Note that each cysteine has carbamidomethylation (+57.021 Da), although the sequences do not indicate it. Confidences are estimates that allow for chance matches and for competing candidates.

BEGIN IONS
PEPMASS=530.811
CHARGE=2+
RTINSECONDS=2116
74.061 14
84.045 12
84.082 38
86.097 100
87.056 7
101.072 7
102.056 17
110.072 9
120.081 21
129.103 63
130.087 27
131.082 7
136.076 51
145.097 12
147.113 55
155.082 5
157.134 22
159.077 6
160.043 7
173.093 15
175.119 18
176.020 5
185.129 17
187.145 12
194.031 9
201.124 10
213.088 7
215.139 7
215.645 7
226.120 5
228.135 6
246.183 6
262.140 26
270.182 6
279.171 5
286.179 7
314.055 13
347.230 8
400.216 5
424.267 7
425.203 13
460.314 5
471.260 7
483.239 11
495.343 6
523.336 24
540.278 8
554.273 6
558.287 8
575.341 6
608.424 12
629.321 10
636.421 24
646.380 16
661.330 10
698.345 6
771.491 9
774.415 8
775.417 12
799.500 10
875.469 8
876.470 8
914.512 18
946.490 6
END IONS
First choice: RGPLVIYDK (98%)
PTMs: none; Chemical formula: C49H81N13O13; Calculated monoisotopic mass: 1059.6077 Da; Explained intensity: 50%; Neutral mass: 1059.607 Da; Order taken from the database: R1-L4
Peak assignments: 84.08 = immonium K-17; 86.10 = immonium L/I; 129.10 = y1-18; 130.09 = y1-17; 136.08 = immonium Y; 147.11 = y1; 262.14 = y2; 424.27 = b4; 425.20 = y3; 495.34 = a5; 523.34 = b5; 608.42 = a6; 636.42 = b6; 914.51 = b8
Likely interfering peptide: IATLTEHFK, 2+, precursor 530.30. Ions: 185.13 = b2; 286.18 = b3; 661.33 = y5; 774.42 = y6; 875.47 = y7

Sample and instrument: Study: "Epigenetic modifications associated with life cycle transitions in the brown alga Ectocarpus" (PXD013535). Derived from Ectocarpus siliculosus. Experimental condition: strain: Ec32; material: histones from isolated nuclei; extract: acid-extracted histones, SDS-PAGE gel band, protease digest. Enzyme used for proteolysis: trypsin. Note that the data were acquired on Q Exactive HF-X with HCD fragmentation.